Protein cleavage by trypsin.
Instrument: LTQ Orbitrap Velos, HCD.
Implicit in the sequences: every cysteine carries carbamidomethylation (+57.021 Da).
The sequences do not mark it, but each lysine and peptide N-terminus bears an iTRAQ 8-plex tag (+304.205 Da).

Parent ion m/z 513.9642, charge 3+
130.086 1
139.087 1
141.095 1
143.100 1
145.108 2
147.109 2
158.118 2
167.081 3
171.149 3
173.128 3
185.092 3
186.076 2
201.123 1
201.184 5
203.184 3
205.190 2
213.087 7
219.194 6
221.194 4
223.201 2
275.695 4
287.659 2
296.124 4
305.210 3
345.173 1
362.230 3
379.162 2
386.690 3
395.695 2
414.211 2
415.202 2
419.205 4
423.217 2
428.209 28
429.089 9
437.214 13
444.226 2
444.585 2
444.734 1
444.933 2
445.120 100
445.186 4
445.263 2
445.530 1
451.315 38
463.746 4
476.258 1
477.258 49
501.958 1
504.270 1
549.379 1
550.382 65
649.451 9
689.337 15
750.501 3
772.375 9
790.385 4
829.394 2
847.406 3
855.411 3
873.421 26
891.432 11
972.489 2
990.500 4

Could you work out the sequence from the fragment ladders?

Neutral precursor mass: 1538.871 Da, from m/z 513.9642 at charge 3+.

y ladder (C-terminus first), start = water + proton (19.018):
y1 451.315: +432.297 = K(+304.21)
y2 550.382: +99.067 = V
y3 649.451: +99.069 = V
y4 750.501: +101.050 = T
Interval from the last y ion to the full peptide (MH+): 789.38 = a stretch that the mass alone does not identify

In the b series, reading runs from the N-terminus and begins at a proton (1.007):
b1 362.230: +361.223 = G with the terminal +304.21
b2 477.258: +115.028 = D
b4 689.337: +212.079 = possibly D + P
b5 790.385: +101.048 = T
b6 891.432: +101.047 = T
b7 990.500: +99.068 = V
Step from the final b ion to the whole peptide (MH+ - H2O): 531.37 = possibly K(+304.21) + V

Sequence with mass gaps: GD[212.079 Da]TTVVK.

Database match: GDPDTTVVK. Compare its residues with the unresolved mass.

212.079: PD, 212.080 by calculation
Whole peptide: calculated 1538.877 Da, measured 1538.871.

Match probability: 99%
Fragment assignments:
y(1) 451.315
y(2) 550.382
y(2)^2 275.695
y(3) 649.451
y(4) 750.501
b(1) 362.230
b(2) 477.258
b(4) 689.337
b(5) 790.385
b(6) 891.432
b(7) 990.500
b(5)-18 772.375
b(6)-18 873.421
b(7)-18 972.489
int(TV-28) 173.128
int(DP-28) 185.092
int(TV) 201.123
int(DP) 213.087
tag ion 305.210